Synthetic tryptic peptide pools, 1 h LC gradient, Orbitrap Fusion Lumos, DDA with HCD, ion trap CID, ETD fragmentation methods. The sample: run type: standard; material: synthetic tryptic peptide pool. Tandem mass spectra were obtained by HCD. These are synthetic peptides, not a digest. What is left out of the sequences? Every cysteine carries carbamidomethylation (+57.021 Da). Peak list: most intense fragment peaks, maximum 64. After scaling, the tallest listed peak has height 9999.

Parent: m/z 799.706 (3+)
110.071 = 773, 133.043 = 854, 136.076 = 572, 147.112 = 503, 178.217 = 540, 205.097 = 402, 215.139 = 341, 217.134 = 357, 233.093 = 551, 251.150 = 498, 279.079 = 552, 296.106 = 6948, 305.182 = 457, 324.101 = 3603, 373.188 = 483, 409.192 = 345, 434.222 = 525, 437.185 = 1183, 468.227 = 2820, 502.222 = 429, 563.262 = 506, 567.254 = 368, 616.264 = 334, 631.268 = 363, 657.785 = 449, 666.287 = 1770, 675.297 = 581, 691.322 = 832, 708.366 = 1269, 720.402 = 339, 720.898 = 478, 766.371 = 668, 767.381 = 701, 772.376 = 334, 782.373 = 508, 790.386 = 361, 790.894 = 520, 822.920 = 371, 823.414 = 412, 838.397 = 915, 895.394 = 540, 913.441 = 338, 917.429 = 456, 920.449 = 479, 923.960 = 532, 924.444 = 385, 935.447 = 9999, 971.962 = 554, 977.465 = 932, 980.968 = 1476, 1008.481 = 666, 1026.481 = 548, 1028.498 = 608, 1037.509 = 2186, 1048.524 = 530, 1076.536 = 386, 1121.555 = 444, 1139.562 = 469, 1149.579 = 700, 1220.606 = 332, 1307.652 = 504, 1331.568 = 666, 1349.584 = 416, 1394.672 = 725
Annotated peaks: 147.112 y1 +K, 305.182 y3 +GT, 434.222 y4 +E, 563.262 y5 +E, 691.322 y6 +Q, 838.397 y7 +F, 935.447 y8 +P, 468.227 y8^2+, 1048.524 y9 +I, 1149.579 y10 +T, 1220.606 y11 +A, 1307.652 y12 +S, 1394.672 y13 +S, 766.371 y14^2+ +H, 822.920 y15^2+ +L, 923.960 y17^2+ +SD, 980.968 y18^2+ +N, 1037.509 y19^2+ +I, 324.101 b2 +CY, 437.185 b3 +I, 502.222 b8^2+, 1349.584 b12, 675.297 b12^2+, 917.429 y8-H2O, 971.962 y18-H2O^2+, 1028.498 y19-H2O^2+, 616.264 b11-NH3^2+, 1331.568 b12-H2O, 666.287 b12-H2O^2+, 133.043 a1, 296.106 a2, 409.192 a3, 215.139 TI internal, 251.150 LH internal, 373.188 PFQ internal, 631.268 PFQEE internal, 110.071 imm H, 136.076 imm Y, 823.414 y15^2+ isotope
Best candidate: CYINSDLHSSATIPFQEEGTK [near certain]
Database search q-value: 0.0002; Residues the ladder does not order: C1-Y2, S5-D6, G19-T20